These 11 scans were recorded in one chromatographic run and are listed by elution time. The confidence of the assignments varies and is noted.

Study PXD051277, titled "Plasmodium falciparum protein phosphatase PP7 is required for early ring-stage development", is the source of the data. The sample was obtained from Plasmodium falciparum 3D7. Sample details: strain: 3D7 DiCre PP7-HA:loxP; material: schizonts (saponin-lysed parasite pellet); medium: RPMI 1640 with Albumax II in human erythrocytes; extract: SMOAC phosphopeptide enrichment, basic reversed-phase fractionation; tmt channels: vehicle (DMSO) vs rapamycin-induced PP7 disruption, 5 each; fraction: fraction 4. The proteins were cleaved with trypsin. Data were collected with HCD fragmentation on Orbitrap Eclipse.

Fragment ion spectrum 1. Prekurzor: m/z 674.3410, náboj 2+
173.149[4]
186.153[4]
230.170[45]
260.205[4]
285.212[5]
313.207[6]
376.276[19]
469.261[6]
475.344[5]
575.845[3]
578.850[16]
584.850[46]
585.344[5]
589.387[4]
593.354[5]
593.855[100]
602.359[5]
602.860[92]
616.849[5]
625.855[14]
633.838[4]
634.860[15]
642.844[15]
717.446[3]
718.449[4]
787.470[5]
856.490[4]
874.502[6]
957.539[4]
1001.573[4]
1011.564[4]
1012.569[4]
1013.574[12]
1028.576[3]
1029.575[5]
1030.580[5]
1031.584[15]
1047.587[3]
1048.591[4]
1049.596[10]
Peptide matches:
1) (tmt)-M(ox)S(ph)SQNVK(tmt): weak, 50%
2) (tmt)-M(ox)SS(ph)QNVK(tmt): weak, 40%
The doubt is over which residue is modified.
Observed mass: 1346.667 Da
Identified fragments (top candidate): y1+ (376.276), y2+ (475.344), y3+ (589.387), y4+ (717.446), tag ion (230.170)

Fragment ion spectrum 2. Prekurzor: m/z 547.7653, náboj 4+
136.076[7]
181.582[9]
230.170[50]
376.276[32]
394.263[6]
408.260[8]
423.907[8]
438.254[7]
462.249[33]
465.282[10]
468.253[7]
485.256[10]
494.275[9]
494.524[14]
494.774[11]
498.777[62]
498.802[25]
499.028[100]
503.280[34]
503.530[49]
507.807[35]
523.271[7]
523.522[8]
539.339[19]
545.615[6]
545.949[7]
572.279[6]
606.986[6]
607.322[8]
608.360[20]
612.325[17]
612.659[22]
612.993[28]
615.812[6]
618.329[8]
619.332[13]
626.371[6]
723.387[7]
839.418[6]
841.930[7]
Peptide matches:
1) (tmt)-NNK(tmt)NS(ph)RDDS(ph)YK(tmt): very strong, 99%
PTMs: a TMT 6/10/11-plex tag on the N-terminus, a TMT 6/10/11-plex tag on K3, phosphorylation on S5, phosphorylation on S9 and a TMT 6/10/11-plex tag on K11; Mass error: -0.5 ppm; Share of listed intensity explained: 24%; Observed mass: 2187.032 Da
Identified fragments: y1+ (376.276), y2+ (539.339), b3++ (408.260), b4++ (465.282), y3-H3PO4+ (608.360), y4-H3PO4+ (723.387), b6-NH3++ (618.329), precursor-H3PO4++++ (523.271), imm Y (136.076), tag ion (230.170), precursor-H3PO4++++ iso1 (523.522)

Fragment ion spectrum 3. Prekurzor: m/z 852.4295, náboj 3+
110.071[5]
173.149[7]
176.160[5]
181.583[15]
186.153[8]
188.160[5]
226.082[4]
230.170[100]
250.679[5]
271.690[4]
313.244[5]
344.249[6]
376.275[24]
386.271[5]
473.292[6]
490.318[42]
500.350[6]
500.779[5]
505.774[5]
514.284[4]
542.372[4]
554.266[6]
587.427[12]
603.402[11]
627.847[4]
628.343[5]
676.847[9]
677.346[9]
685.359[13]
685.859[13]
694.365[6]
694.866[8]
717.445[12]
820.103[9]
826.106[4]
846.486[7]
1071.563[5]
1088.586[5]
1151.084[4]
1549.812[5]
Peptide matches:
1) (tmt)-RRSNSNT(ph)INDQNENINK(tmt): weak, 55%
2) (tmt)-RRSNS(ph)NTINDQNENINK(tmt): very weak, 30%
3) (tmt)-RRS(ph)NSNTINDQNENINK(tmt): very weak, 15%
The doubt is over which residue is modified.
Observed mass: 2554.267 Da
Identified fragments (top candidate): y1+ (376.275), y2+ (490.318), y3+ (603.402), y4+ (717.445), y5+ (846.486), y7+ (1088.586), b1+ (386.271), b2+ (542.372), b2++ (271.690), y2-NH3+ (473.292), y7-NH3+ (1071.563), b7-H3PO4++ (514.284), b7-H2O++ (554.266), b9-H3PO4++ (627.847), b10-H3PO4++ (685.359), tag ion (230.170), b10-H3PO4++ iso1 (685.859)

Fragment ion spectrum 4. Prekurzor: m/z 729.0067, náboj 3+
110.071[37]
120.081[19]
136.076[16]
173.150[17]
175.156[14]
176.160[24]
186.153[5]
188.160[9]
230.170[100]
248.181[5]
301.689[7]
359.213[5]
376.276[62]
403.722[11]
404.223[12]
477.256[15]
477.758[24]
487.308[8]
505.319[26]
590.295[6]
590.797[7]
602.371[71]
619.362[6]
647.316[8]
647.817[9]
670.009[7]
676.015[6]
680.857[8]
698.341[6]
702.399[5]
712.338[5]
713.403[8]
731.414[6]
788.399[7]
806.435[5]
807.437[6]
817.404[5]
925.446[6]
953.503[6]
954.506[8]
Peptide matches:
1) (tmt)-SRESY(ph)FM(ox)NNEPEK(tmt): moderate, 65%
2) (tmt)-SRES(ph)YFM(ox)NNEPEK(tmt): very weak, 15%
3) (tmt)-S(ph)RESYFM(ox)NNEPEK(tmt): very weak, 5%
The doubt is over which residue is modified.
Observed mass: 2183.998 Da
Identified fragments (top candidate): y1+ (376.276), y2+ (505.319), y3+ (602.371), y3++ (301.689), y4+ (731.414), y2-H2O+ (487.308), y4-H2O+ (713.403), imm F (120.081), imm Y (136.076), tag ion (230.170)

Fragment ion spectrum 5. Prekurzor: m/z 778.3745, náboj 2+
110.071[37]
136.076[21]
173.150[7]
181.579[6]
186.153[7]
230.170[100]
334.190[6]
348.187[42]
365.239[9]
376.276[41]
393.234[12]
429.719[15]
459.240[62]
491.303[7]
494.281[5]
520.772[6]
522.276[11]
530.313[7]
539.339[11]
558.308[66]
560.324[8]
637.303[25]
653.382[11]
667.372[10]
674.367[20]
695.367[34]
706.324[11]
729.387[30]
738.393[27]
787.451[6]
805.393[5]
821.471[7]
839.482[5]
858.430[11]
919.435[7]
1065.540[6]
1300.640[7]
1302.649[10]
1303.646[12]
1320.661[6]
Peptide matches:
1) (tmt)-YEDS(ph)VNYK(tmt): very strong, 99%
PTMs: a TMT 6/10/11-plex tag on the N-terminus, phosphorylation on S4 and a TMT 6/10/11-plex tag on K8; Mass error: -1.8 ppm; Share of listed intensity explained: 41%; Observed mass: 1554.734 Da
Identified fragments: y1+ (376.276), y2+ (539.339), y3+ (653.382), b1+ (393.234), b2+ (522.276), b3+ (637.303), y5-H3PO4+ (821.471), y7-H3PO4+ (1065.540), b4-H3PO4+ (706.324), b5-H3PO4+ (805.393), a1+ (365.239), a2+ (494.281), precursor-H3PO4++ (729.387), imm Y (136.076), tag ion (230.170)

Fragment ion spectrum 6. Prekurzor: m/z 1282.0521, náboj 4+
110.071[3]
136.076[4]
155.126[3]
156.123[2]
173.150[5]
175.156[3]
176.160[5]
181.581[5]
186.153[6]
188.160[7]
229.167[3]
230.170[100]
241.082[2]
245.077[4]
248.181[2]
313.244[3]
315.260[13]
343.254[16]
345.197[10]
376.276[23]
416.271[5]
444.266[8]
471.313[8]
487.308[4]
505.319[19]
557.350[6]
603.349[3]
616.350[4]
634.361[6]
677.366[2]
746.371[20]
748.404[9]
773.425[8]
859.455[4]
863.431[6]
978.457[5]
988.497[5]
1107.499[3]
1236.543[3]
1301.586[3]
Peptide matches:
1) (tmt)-IQC(cam)DIEES(ph)DEK(tmt)K(tmt)NEQQS(ph)AEDEEEYDEEDDNEEK(tmt): weak, 50%
2) (tmt)-IQC(cam)DIEES(ph)DEK(tmt)K(tmt)NEQQSAEDEEEY(ph)DEEDDNEEK(tmt): very weak, 25%
3) (tmt)-IQC(cam)DIEESDEK(tmt)K(tmt)NEQQS(ph)AEDEEEY(ph)DEEDDNEEK(tmt): very weak, 10%
The doubt is over which residue is modified.
Observed mass: 5124.179 Da
Identified fragments (top candidate): y1+ (376.276), y2+ (505.319), y3+ (634.361), y4+ (748.404), y5+ (863.431), y6+ (978.457), y7+ (1107.499), y8+ (1236.543), b1+ (343.254), b2+ (471.313), b4+ (746.371), b5+ (859.455), b6+ (988.497), y2-H2O+ (487.308), y3-H2O+ (616.350), b9-H3PO4+ (1301.586), a1+ (315.260), a3+ (603.349), internal-DE (245.077), imm Y (136.076), tag ion (230.170)

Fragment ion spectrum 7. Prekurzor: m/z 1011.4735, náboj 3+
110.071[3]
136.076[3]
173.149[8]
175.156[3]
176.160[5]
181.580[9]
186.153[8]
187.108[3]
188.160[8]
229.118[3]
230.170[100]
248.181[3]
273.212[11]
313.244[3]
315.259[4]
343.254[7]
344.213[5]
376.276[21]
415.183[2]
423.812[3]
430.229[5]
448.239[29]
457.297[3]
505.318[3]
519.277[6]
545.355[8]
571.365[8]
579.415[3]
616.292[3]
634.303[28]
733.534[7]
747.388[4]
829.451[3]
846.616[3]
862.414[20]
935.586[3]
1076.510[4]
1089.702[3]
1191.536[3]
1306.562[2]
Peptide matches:
1) (tmt)-LLDEEYNK(tmt)DENC(cam)S(ph)SYEEK(tmt): very weak, 25%
2) (tmt)-LLDEEYNK(tmt)DENC(cam)SS(ph)YEEK(tmt): very weak, 25%
3) (tmt)-LLDEEY(ph)NK(tmt)DENC(cam)SSYEEK(tmt): very weak, 25%
4) (tmt)-LLDEEYNK(tmt)DENC(cam)SSY(ph)EEK(tmt): very weak, 15%
The doubt is over which residue is modified.
Observed mass: 3031.399 Da
Identified fragments (top candidate): y1+ (376.276), y2+ (505.318), b1+ (343.254), b3+ (571.365), b5+ (829.451), a1+ (315.259), imm Y (136.076), tag ion (230.170)

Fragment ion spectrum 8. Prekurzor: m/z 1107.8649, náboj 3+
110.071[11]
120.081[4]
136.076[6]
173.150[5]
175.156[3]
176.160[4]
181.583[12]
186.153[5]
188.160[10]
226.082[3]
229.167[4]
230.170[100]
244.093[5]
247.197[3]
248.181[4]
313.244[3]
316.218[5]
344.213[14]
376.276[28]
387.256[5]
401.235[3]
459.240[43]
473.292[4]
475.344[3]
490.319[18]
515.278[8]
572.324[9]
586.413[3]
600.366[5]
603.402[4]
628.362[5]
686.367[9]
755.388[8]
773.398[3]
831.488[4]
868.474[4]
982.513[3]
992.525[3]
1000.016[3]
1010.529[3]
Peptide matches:
1) (tmt)-NDINS(ph)INEDTNRNEYFLENNINK(tmt): weak, 45%
2) (tmt)-NDINSINEDTNRNEY(ph)FLENNINK(tmt): very weak, 30%
3) (tmt)-NDINSINEDT(ph)NRNEYFLENNINK(tmt): very weak, 20%
The doubt is over which residue is modified.
Observed mass: 3320.573 Da
Identified fragments (top candidate): y1+ (376.276), y2+ (490.319), y3+ (603.402), y5+ (831.488), b1+ (344.213), b2+ (459.240), b3+ (572.324), b4+ (686.367), y2-NH3+ (473.292), b5-H3PO4+ (755.388), b6-H3PO4+ (868.474), b7-H3PO4+ (982.513), a1+ (316.218), internal-NE-H2O (226.082), internal-NE (244.093), imm F (120.081), imm Y (136.076), tag ion (230.170)

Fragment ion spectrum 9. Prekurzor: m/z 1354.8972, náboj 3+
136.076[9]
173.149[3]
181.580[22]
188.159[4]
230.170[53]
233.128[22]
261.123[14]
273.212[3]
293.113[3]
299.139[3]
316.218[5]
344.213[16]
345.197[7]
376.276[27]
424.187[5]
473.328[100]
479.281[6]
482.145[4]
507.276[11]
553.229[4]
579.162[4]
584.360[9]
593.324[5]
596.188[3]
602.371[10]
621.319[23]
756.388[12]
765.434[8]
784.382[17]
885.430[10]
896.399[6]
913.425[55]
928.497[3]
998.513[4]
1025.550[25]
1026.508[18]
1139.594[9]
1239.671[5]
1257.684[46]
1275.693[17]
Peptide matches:
1) (tmt)-NYNYEIIENEDDNSS(ph)S(ph)C(cam)NNMEIPYYEPK(tmt): very weak, 30%
2) (tmt)-NYNYEIIENEDDNS(ph)SS(ph)C(cam)NNMEIPYYEPK(tmt): very weak, 30%
3) (tmt)-NYNYEIIENEDDNS(ph)S(ph)SC(cam)NNMEIPYYEPK(tmt): very weak, 30%
The doubt is over which residue is modified.
Observed mass: 4061.670 Da
Identified fragments (top candidate): y1+ (376.276), y2+ (473.328), y3+ (602.371), y4+ (765.434), y5+ (928.497), y6+ (1025.550), b1+ (344.213), b2+ (507.276), b3+ (621.319), b4+ (784.382), b5+ (913.425), b6+ (1026.508), b7+ (1139.594), y3-H2O+ (584.360), b5-NH3+ (896.399), a1+ (316.218), a2+ (479.281), a3+ (593.324), a4+ (756.388), a5+ (885.430), a6+ (998.513), internal-PY-CO (233.128), internal-PY (261.123), internal-YE (293.113), internal-PYY (424.187), internal-PYYE (553.229), imm Y (136.076), tag ion (230.170)

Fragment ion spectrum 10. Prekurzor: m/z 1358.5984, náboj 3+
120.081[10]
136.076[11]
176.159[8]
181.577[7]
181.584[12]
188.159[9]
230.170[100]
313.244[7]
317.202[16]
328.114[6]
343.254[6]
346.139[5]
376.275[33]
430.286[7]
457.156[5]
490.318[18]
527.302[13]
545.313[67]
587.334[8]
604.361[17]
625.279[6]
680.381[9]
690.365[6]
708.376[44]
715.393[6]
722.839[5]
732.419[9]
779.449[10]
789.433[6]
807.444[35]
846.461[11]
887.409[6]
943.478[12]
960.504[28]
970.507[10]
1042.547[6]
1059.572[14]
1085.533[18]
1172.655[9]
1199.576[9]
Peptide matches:
1) (tmt)-SIDYVYDNT(ph)S(ph)NDNNYFTDEELLVNNQNNK(tmt): very weak, 25%
2) (tmt)-SIDYVYDNTS(ph)NDNNYFT(ph)DEELLVNNQNNK(tmt): very weak, 20%
3) (tmt)-SIDYVYDNT(ph)SNDNNYFT(ph)DEELLVNNQNNK(tmt): very weak, 15%
4) (tmt)-SIDYVYDNTS(ph)NDNNY(ph)FTDEELLVNNQNNK(tmt): very weak, 15%
The doubt is over which residue is modified.
Observed mass: 4072.773 Da
Identified fragments (top candidate): y1+ (376.275), y2+ (490.318), y3+ (604.361), y4+ (732.419), y5+ (846.461), y6+ (960.504), y7+ (1059.572), y8+ (1172.655), b1+ (317.202), b2+ (430.286), b3+ (545.313), b4+ (708.376), b5+ (807.444), b6+ (970.507), b7+ (1085.533), b8+ (1199.576), y3-NH3+ (587.334), y4-NH3+ (715.393), y6-NH3+ (943.478), y7-NH3+ (1042.547), b3-H2O+ (527.302), b4-H2O+ (690.365), b5-H2O+ (789.433), a4+ (680.381), a5+ (779.449), imm F (120.081), imm Y (136.076), tag ion (230.170)

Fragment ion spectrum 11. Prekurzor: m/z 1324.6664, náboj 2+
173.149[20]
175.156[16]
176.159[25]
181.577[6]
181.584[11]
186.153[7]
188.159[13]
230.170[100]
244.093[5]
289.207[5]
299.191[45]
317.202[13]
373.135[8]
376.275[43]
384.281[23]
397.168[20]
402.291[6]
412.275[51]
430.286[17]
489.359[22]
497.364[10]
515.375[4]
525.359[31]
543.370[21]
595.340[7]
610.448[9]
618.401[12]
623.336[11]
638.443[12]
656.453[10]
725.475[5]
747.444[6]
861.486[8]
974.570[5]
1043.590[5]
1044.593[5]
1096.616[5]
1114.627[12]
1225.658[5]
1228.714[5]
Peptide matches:
1) (tmt)-S(ph)ILISQNEEIAS(ph)LNEELK(tmt): strong, 95%
2) (tmt)-SILIS(ph)QNEEIAS(ph)LNEELK(tmt): very weak, 5%
The doubt is over which residue is modified.
PTMs: a TMT 6/10/11-plex tag on the N-terminus, phosphorylation on S1, phosphorylation on S12 and a TMT 6/10/11-plex tag on K18; Mass error: +0.7 ppm; Share of listed intensity explained: 59%; Observed mass: 2647.318 Da
Identified fragments (top candidate): y1+ (376.275), y2+ (489.359), y3+ (618.401), y4+ (747.444), y5+ (861.486), y6+ (974.570), b1+ (397.168), b3+ (623.336), y7-H3PO4+ (1043.590), y8-H3PO4+ (1114.627), b2-H3PO4+ (412.275), b3-H3PO4+ (525.359), b4-H3PO4+ (638.443), b5-H3PO4+ (725.475), b8-H3PO4+ (1096.616), b9-H3PO4+ (1225.658), a3+ (595.340), internal-NE (244.093), internal-NEE (373.135), tag ion (230.170), y7-H3PO4+ iso1 (1044.593)